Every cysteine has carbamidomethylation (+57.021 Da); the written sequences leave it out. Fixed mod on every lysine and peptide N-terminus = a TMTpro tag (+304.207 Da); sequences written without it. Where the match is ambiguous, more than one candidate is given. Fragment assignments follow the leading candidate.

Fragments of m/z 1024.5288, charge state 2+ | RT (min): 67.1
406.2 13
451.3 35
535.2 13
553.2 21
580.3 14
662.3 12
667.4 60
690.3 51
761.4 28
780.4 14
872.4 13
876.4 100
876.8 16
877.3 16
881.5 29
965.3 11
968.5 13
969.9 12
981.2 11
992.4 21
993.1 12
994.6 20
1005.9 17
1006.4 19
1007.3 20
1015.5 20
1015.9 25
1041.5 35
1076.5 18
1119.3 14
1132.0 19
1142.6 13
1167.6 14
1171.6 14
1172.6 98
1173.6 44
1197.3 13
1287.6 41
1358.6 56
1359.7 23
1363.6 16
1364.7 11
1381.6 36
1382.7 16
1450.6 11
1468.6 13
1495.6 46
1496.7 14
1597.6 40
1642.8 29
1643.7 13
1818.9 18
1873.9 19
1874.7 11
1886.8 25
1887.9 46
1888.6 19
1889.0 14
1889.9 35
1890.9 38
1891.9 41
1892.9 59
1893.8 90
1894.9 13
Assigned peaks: {"y1": 451.3, "y2": 580.3, "y3": 667.4, "y4": 780.4, "y5": 881.5, "y6": 1041.5, "y7": 1172.6, "y8": 1287.6, "y9": 1358.6, "y10": 1495.6, "y11": 1642.8, "b1": 406.2, "b2": 553.2, "b3": 690.3, "b4": 761.4, "b5": 876.4, "b6": 1007.3, "b7": 1167.6, "b9": 1381.6, "b10": 1468.6, "b11": 1597.6, "b2-H2O": 535.2, "b9-H2O": 1363.6, "b10-H2O": 1450.6, "a3": 662.3, "prec-H2O++": 1015.5, "y7 13C": 1173.6, "y9 13C": 1359.7, "b9-H2O 13C": 1364.7, "b9 13C": 1382.7, "y10 13C": 1496.7, "y11 13C": 1643.7}
Proposed peptide: TFHADMCTLSEK, 99%
Mods: only the fixed ones; Calculated monoisotopic mass: 2047.0364 Da; Mass error: +3.3 ppm; Bond coverage: 11 of 11; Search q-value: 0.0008

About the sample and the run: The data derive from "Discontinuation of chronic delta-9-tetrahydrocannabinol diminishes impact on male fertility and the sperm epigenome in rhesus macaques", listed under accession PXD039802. The specimen is from Macaca mulatta. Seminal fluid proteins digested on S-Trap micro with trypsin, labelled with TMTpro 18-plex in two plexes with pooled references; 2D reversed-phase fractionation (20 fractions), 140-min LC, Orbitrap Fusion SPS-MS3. Recorded for this sample: run type: fraction series; material: seminal fluid; mixed conditions: pre-THC, moderate THC, heavy THC and post-discontinuation samples plus pooled reference. enzyme=trypsin. MS used: Orbitrap Fusion. MS2 resolution: low (0.5 m/z tolerance).